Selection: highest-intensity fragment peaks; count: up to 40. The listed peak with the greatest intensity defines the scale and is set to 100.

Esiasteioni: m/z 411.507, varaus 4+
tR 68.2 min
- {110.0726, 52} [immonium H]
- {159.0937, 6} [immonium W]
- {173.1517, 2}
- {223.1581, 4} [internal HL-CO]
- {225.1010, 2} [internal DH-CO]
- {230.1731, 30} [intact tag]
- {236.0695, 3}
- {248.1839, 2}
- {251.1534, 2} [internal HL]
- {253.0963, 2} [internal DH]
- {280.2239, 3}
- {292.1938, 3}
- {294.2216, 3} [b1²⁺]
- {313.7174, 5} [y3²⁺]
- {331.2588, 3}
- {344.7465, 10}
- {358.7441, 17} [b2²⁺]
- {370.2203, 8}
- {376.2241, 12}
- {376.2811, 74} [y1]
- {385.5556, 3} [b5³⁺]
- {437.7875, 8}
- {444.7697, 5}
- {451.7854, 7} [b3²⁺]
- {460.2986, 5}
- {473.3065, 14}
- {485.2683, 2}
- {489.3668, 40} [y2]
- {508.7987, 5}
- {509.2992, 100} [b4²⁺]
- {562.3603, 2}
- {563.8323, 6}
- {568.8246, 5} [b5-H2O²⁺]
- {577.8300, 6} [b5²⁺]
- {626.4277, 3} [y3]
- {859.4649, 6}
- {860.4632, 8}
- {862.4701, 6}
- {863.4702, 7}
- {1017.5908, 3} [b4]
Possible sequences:
1. (tmt)-K(tmt)EWDHLK(tmt), confident, 99%
Mods: a TMT 6/10/11-plex tag on the N-terminus, a TMT 6/10/11-plex tag on K1 and a TMT 6/10/11-plex tag on K7
Formula: C68[13C]12H126N15[15N]3O18
Bond coverage: 6 of 6
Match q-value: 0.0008
Source protein: Proton-translocating NADH-quinone oxidoreductase, chain M (Dhaf_3742, B8FRJ8)
Position in protein: 457-463
Precursor neutral mass: 1641.999 Da

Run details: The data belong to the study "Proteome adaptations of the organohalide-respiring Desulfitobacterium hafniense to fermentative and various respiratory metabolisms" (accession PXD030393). Taxon: Desulfitobacterium hafniense DCB-2. Conditions of this sample: strain: DCB-2; material: cells; extract: OFF-Gel peptide fraction; fraction: 09. enzyme=trypsin. The spectra come from Orbitrap Fusion Lumos, and fragmentation was by HCD.